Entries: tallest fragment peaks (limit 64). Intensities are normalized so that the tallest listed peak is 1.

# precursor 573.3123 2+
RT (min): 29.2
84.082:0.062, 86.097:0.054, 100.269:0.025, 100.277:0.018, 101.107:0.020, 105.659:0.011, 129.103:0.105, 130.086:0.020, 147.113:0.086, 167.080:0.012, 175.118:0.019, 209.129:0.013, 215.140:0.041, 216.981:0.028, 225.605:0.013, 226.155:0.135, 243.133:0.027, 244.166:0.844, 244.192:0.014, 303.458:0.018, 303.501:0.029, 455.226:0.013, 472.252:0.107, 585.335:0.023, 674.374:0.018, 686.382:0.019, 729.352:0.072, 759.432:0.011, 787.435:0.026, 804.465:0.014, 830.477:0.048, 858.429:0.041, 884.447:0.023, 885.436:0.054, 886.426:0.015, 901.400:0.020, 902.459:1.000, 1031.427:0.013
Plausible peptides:
1. RSIDITTDPK 99%
Modified residues: none | Monoisotopic mass: 1144.6088 Da | Mass error: +1.1 ppm | From protein: A-kinase anchor protein 200 (Akap200, Q9VLL3) | Species: Drosophila melanogaster | Measured neutral mass: 1144.610 Da | Residues the ladder does not order: R1-D4
Ion assignments:
84.082,K-NH3 immonium
86.097,L/I immonium
101.107,K immonium
129.103,y1-H2O
130.086,y1-NH3
147.113,y1
215.140,internal-IT
226.155,y2-H2O
244.166,y2
455.226,b4-NH3
472.252,b4
585.335,b5
674.374,y6
686.382,b6
759.432,a7
787.435,b7
884.447,b8-H2O
885.436,b8-NH3
902.459,b8

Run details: Material from Drosophila melanogaster was analysed. Conditions of this sample: material: cultured cells; medium: Schneider's Drosophila medium; time: 48 h. Protein digestion was performed with trypsin. Note that the data were acquired on Q Exactive HF with HCD fragmentation.